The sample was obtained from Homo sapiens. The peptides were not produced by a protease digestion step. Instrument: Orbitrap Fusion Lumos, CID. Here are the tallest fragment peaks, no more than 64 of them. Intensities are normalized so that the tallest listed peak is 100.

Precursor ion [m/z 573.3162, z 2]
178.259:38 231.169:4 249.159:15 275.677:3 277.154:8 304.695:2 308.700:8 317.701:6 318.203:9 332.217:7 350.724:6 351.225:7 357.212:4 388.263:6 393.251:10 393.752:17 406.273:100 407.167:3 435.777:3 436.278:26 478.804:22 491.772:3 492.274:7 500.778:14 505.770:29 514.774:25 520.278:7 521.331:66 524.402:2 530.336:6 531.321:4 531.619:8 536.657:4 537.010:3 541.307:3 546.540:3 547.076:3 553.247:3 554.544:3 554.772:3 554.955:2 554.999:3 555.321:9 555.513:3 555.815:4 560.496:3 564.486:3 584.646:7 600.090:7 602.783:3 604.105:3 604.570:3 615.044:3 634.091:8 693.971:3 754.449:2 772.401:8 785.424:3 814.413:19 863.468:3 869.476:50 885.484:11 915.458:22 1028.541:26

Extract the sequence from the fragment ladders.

The precursor at m/z 573.3162, charge 2+, has a neutral mass of 1144.618 Da.

y-ion series, C-terminus onward, starting at 19.018 (water plus a proton):
y2 231.169: +212.151 = a gap that may be L/I + V (this step gives no order)
y3 332.217: +101.048 = T
y(n) 754.449: +422.232 = an unread stretch
y(n) 869.476: +115.027 = D
End of the y ladder to MH+: 276.15 = a gap that may be L/I + Y (this step gives no order)

b ions in order from the N-terminus, measured from a proton (1.007):
b2 277.154: +276.147 = a gap that may be L/I + Y (this step gives no order)
b4 520.278: +243.124 = a gap that may be D + K, or R + S (this step gives no order)
b6 814.413: +294.135 = a gap consistent with F + F
b7 915.458: +101.045 = T
b8 1028.541: +113.083 = L/I
From: last b ion; to: whole peptide (MH+ - H2O); difference: 99.07 = V

From b 520.278, y 754.449 and the neutral mass: 128.09 = K

From these steps alone: (276.147 Da)DK(294.135 Da)TLV. Mass does not tell L from I, so L stands for either.

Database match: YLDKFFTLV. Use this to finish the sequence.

276.147 = YL (calculated 276.147)
294.135 = FF (calculated 294.137)
The peptide's calculated mass is 1144.617 Da.

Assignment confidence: very high
Matched peaks: 231.169 [y2] | 332.217 [y3] | 754.449 [y6] | 869.476 [y7] | 277.154 [b2] | 520.278 [b4] | 814.413 [b6] | 915.458 [b7] | 1028.541 [b8] | 514.774 [b8^2+] | 505.770 [b8-H2O^2+] | 249.159 [a2] | 357.212 [int LDK]